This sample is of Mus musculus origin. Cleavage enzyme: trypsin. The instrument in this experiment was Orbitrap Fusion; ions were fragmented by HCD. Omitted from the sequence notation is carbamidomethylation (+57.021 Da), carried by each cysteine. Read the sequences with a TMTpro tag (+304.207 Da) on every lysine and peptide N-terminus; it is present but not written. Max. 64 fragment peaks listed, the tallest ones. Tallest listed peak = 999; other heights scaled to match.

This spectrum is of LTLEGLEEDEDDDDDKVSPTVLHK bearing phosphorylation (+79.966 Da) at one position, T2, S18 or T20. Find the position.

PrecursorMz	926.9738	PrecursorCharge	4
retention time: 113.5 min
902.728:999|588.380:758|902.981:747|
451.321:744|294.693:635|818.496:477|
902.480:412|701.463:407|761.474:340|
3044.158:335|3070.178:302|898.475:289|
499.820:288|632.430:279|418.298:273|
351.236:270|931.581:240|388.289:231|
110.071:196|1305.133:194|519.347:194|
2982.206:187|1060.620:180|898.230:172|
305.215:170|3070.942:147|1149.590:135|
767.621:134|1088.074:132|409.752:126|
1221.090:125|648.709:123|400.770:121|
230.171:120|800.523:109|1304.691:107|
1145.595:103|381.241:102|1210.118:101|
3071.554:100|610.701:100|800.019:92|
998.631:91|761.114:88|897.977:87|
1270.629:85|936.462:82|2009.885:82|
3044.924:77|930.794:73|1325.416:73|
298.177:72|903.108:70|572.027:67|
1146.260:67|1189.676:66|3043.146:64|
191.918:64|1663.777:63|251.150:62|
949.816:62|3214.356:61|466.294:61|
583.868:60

y6(2+) at 499.820 and y6 at 998.631 can be explained by S18 but not by T20. For b3 at 632.430, b4 at 761.474 and b5 at 818.496, S18 gives a match and placement on T2 gives none. Modified at S18: LTLEGLEEDEDDDDDKVS(+79.97)PTVLHK.

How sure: 99%
Fragment matches: y1 = 451.32 | y2 = 588.38 | y2(2+) = 294.69 | y3 = 701.46 | y3(2+) = 351.24 | y4(2+) = 400.77 | y6 = 998.63 | y6(2+) = 499.82 | b1 = 418.30 | b2 = 519.35 | b3 = 632.43 | b4 = 761.47 | b5 = 818.50 | b6 = 931.58 | b7 = 1060.62 | b9 = 1304.69 | b12 = 1663.78 | b16(2+) = 1221.09 | b17(2+) = 1270.63 | y8-H3PO4(2+) = 583.87 | y9-H3PO4(2+) = 800.02 | b18-H3PO4(2+) = 1305.13 | precursor-H3PO4(4+) = 902.48 | int LH = 251.15 | int PTV = 298.18 | imm. H = 110.07 | cleaved tag = 305.22 | y9-H3PO4(2+) M+1 = 800.52 | precursor-H3PO4(4+) M+1 = 902.73 | precursor-H3PO4(4+) M+2 = 902.98